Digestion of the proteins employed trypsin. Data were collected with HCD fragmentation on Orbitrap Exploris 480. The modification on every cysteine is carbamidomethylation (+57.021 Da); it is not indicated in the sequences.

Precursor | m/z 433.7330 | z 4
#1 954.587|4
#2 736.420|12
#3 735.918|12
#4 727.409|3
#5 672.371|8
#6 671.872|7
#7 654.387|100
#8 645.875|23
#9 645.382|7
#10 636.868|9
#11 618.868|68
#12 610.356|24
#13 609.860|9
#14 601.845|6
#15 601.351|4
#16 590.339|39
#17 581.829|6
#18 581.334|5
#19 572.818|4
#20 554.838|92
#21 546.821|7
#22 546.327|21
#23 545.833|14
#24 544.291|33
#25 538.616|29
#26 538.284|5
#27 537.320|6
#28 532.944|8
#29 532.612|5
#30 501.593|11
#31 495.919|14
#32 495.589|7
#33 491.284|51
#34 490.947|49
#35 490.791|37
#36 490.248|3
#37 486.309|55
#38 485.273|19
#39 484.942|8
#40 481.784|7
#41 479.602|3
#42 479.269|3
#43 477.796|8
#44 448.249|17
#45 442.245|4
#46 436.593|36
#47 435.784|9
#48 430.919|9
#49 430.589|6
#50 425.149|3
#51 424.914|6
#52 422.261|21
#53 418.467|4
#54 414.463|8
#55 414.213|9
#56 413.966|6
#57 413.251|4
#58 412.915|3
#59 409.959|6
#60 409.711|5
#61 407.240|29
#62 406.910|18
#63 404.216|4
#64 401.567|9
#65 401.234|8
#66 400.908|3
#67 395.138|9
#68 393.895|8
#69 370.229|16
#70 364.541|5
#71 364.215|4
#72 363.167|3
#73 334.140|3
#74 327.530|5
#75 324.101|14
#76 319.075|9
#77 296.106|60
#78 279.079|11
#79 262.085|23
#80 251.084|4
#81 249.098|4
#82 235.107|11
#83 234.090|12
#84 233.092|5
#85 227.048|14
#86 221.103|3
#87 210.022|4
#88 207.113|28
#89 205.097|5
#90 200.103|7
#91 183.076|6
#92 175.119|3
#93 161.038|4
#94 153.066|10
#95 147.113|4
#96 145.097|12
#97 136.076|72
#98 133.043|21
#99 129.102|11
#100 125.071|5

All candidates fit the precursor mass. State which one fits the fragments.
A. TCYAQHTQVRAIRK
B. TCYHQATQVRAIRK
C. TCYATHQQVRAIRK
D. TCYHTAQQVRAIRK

The answer is A, TCYAQHTQVRAIRK.

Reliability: 99%
Annotated peaks: 129.102 y1-H2O, 133.043 C(cam) immonium, 136.076 Y immonium, 147.113 y1, 200.103 internal-AQ, 207.113 internal-YA-CO, 234.090 a2, 235.107 internal-YA, 262.085 b2, 296.106 internal-CY-CO, 324.101 internal-CY, 363.167 internal-YAQ, 370.229 y9+++, 395.138 internal-CYA, 412.915 y10+++, 413.251 y10+++ 13C, 425.149 b3, 435.784 y7++, 436.593 y11+++, 477.796 y8-NH3++, 486.309 y8++, 490.947 y12+++, 491.284 y12+++ 13C, 544.291 y13+++, 545.833 y9-H2O++, 546.327 y9-NH3++, 554.838 y9++, 609.860 y10-H2O++, 610.356 y10-NH3++, 618.868 y10++, 645.382 y11-H2O++, 645.875 y11-NH3++, 654.387 y11++, 727.409 y12-NH3++, 735.918 y12++, 736.420 y12++ 13C, 954.587 y8-NH3